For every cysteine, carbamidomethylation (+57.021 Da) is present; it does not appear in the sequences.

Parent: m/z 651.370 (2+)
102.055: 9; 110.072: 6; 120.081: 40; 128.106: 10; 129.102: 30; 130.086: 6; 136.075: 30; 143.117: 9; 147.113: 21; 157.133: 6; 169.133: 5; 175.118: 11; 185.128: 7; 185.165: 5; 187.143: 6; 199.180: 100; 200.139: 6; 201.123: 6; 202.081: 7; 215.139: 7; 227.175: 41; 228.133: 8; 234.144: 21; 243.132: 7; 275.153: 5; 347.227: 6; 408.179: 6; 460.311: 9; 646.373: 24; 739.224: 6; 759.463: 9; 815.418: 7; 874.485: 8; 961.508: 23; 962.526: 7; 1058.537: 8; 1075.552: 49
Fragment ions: 102.055: imm. E; 129.102: y(1)-H2O; 130.086: y(1)-NH3; 147.113: y(1); 199.180: a(2); 200.139: internal-LN-CO; 201.123: internal-IS; 202.081: internal-NS; 215.139: internal-EL-CO; 227.175: b(2); 228.133: internal-LN; 234.144: y(2); 243.132: internal-EL; 347.227: y(3); 460.311: y(4); 646.373: y(6); 759.463: y(7); 874.485: y(8); 961.508: y(9); 1058.537: y(10)-NH3; 1075.552: y(10)
Rank 1: LLNSDLGELISK
Match probability: 99%
Formula: C57H100N14O20; Calculated mass: 1300.7238 Da; Intensity explained: 71%; Bond coverage: 9 of 11; Protein match: Focal adhesion kinase 1 (Ptk2, P34152); Position in protein: 989-1000; Organism: Mus musculus; Precursor neutral mass: 1300.725 Da

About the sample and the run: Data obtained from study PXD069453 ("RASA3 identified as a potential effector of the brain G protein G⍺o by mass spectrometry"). Organism(s): Mus musculus. The study asks whether activated Gαo directly binds effector proteins in the brain. Gαo complexes were immunopurified from mouse brain lysates pretreated with GDP or GTPγS, with control IgG immunoprecipitations as negative controls, in triplicate, and analysed by LC-MS/MS to find proteins enriched with active Gαo. Conditions of this sample: material: whole brain lysate immunoprecipitate; treatment: anti-Gαo IP, GDP; dose: 100 µM nucleotide; extract: gel plug in-gel tryptic digest. Cleavage enzyme: trypsin. Mass spectrometer used: Q Exactive Plus.